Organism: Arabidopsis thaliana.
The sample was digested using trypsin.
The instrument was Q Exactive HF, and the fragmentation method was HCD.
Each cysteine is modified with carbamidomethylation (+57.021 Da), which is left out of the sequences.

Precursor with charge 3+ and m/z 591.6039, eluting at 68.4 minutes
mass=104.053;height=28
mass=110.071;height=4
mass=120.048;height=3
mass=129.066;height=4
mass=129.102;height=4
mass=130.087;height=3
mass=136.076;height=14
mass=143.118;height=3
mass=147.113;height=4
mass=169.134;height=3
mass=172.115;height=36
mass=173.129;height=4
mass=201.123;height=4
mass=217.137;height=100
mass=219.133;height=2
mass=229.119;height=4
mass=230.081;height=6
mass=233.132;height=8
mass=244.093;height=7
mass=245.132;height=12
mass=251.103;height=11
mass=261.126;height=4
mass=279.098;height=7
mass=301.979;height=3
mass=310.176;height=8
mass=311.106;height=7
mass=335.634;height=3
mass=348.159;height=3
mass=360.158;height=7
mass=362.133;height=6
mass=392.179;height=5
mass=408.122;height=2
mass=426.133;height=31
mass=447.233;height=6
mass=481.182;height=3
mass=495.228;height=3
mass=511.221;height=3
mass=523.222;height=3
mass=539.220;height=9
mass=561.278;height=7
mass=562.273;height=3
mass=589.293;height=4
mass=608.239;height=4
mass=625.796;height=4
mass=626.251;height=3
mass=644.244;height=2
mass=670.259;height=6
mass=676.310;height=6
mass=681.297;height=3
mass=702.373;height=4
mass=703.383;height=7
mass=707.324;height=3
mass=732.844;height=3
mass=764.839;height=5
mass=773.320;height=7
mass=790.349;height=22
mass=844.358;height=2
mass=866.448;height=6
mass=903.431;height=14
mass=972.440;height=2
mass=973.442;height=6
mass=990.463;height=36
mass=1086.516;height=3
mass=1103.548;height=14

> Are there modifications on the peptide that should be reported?
Yep: oxidation on M5.

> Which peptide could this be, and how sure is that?
1. MIDYM[+15.9949]ISINDNHYK (prob. 0.99)

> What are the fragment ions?
ion	m/z
y1	147.113
y2	310.176
y3	447.233
y4	561.278
y5	676.310
y6	790.349
y7	903.431
y8	990.463
y9	1103.548
y10^2	625.796
y11^2	707.324
y12^2	764.839
b2	245.132
b3	360.158
b4	523.222
b5	670.259
y1-18	129.102
y1-17	130.087
y6-17	773.320
y8-17	973.442
y9-17	1086.516
y12-64^2	732.844
a2	217.137
a4	495.228
int(IS-28)	173.129
int(IS)	201.123
int(ID)	229.119
int(M[+15.9949]I-28)	233.132
int(DY-28)	251.103
int(M[+15.9949]I)	261.126
int(DY)	279.098
int(YM[+15.9949])	311.106
int(M[+15.9949]IS)	348.159
int(IDY)	392.179
int(DYM[+15.9949])	426.133
int(NDNH)	481.182
int(YM[+15.9949]IS)	511.221
int(IDYM[+15.9949])	539.220
imm. M	104.053
imm. H	110.071
imm. Y	136.076